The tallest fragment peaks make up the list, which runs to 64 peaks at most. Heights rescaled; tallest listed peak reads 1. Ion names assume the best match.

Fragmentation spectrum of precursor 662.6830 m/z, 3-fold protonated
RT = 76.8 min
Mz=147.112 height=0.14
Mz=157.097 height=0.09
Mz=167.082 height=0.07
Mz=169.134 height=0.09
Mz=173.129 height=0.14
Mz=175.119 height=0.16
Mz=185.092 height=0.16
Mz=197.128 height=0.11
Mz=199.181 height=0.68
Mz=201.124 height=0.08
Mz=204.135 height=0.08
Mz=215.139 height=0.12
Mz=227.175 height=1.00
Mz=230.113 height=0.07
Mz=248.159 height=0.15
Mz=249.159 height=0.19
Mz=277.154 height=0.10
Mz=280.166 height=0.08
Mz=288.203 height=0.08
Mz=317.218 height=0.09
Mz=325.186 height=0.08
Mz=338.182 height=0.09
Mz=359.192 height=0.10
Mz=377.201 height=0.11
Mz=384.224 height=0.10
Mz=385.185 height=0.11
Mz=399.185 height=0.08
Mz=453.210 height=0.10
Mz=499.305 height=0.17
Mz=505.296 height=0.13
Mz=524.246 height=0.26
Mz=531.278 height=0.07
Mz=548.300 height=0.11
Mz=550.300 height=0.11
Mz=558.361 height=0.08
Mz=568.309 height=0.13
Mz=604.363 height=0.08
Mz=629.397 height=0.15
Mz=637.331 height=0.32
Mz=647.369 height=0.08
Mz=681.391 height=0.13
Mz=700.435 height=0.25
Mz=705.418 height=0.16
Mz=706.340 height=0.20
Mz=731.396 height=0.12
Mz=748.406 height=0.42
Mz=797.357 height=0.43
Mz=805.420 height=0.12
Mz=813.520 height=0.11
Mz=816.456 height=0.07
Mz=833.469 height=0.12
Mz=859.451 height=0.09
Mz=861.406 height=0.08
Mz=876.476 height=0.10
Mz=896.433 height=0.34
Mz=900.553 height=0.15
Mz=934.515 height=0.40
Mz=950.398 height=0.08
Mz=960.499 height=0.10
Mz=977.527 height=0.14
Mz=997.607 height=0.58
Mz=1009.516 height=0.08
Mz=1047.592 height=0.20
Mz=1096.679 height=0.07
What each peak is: 147.11 -> y_1; 248.16 -> y_2; 377.20 -> y_3; 548.30 -> y_4; 647.37 -> y_5; 748.41 -> y_6; 876.48 -> y_7; 977.53 -> y_8; 201.12 -> b_2; 338.18 -> b_3; 453.21 -> b_4; 524.25 -> b_5; 637.33 -> b_6; 797.36 -> b_7; 399.19 -> b_7(2+); 896.43 -> b_8; 1009.52 -> b_9; 805.42 -> b_14(2+); 359.19 -> y_3-H2O; 531.28 -> y_4-NH3; 731.40 -> y_6-NH3; 859.45 -> y_7-NH3; 960.50 -> y_8-NH3; 173.13 -> a_2
Suggested sequence: SLHDALC(+57.02)VLTQTVK(+43.01)ETK
Posterior probability: 90%
Chemical formula: C84H144N24O29S; Calculated monoisotopic mass: 1985.0252 Da; Error: +1.0 ppm; Intensity explained: 35%; Backbone bonds with an ion: 15 of 16; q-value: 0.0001; Protein's organism: Dreissena polymorpha; Observed mass: 1985.027 Da; Order not shown by the fragments: S1-L2

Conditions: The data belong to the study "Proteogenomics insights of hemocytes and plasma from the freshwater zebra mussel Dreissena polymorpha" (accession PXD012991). Sample from Dreissena polymorpha. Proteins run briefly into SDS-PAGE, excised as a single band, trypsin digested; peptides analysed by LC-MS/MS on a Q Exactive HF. The peptides result from digestion with trypsin.